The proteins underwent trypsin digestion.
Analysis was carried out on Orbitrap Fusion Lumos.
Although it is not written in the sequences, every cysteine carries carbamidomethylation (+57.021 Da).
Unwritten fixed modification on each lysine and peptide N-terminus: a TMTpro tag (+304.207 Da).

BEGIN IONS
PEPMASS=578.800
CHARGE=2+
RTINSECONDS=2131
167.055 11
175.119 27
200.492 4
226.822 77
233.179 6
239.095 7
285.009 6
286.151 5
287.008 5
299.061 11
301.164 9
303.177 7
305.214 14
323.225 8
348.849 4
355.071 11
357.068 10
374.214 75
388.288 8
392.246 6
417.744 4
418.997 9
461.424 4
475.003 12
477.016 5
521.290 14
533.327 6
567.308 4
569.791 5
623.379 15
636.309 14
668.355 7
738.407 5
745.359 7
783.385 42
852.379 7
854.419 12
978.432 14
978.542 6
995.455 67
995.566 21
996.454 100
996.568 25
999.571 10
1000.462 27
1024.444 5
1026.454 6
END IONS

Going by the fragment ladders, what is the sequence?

The neutral mass is 1155.585 Da for the 2+ precursor at m/z 578.800.

y ladder (C-terminus first), start = water + proton (19.018):
y1 175.119: +156.101 = R
y2 303.177: +128.058 = Q
y3 374.214: +71.037 = A
y5 636.309: +262.095 = a gap that could be D + F, or M + M
Remaining mass between the last y ion and MH+: 520.28 = a gap that could be D + T, or E + S, after taking off the terminal +304.21

With a proton (1.007) as the starting point, the b ladder from the N-terminus reads:
b1 392.246: +391.239 = S with the terminal +304.21
b2 521.290: +129.044 = E
b3 668.355: +147.065 = F
b4 783.385: +115.030 = D
b5 854.419: +71.034 = A
Gap from the last b ion to MH+ - H2O: 284.16 = a gap that could be Q + R

Peptide matched to the spectrum: SEFDAQR, computed mass 1155.584 Da.

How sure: confident, 99%
Peak identities: 175.119 y1, 286.151 y2-NH3, 303.177 y2, 305.214 cleaved tag, 374.214 y3, 392.246 b1, 521.290 b2, 569.791 p-H2O(2+), 636.309 y5, 668.355 b3, 783.385 b4, 854.419 b5